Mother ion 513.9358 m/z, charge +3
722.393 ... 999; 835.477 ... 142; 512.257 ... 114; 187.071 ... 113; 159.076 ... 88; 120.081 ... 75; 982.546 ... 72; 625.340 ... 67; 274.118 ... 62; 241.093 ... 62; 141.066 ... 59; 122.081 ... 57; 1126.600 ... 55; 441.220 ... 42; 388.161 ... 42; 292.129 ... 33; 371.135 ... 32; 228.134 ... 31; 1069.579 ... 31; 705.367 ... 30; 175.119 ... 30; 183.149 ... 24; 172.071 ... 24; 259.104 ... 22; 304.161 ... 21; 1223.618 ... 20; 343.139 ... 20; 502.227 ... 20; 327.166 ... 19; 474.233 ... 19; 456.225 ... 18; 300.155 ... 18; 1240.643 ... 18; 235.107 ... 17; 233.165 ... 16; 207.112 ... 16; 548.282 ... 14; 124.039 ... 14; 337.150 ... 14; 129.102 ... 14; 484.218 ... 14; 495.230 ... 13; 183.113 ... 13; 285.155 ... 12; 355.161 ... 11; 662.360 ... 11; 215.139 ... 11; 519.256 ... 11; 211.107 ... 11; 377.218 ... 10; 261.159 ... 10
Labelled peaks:
y1	175.119
y2	304.161
y3	441.220
y4	512.257
y5	625.340
y6	722.393
y7	835.477
y8	982.546
y9	1069.579
y10	1126.600
y11	1240.643
b2	187.071
b3	300.155
y4-NH3	495.230
y6-NH3	705.367
y11-NH3	1223.618
a2	159.076
int(NG)	172.071
int(SF-CO)	207.112
int(LN)	228.134
int(FL-CO)	233.165
int(SF)	235.107
int(NGS-H2O)	241.093
int(NGS)	259.104
int(FL)	261.159
int(GSF-H2O)	274.118
int(LNG)	285.155
int(GSF)	292.129
int(PLAHE)	548.282
imm. F	120.081
Interpretation: GELNGSFLPLAHER (99%)
Mods: none
Molecular formula: C68H106N20O21
Calculated mass: 1538.7841 Da
Share of listed intensity explained: 84%
Protein match: Conserved virulence factor B (cvfB, Q99U93)
Location: 212-225
Precursor neutral mass: 1538.786 Da
Residues the ladder does not order: G1-E2

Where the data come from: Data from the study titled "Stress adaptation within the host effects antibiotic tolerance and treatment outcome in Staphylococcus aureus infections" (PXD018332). Origin (species): Staphylococcus aureus. Recorded for this sample: extract: insoluble protein fraction, trypsin digest. Digestion: trypsin. The mass spectrometer was Q Exactive.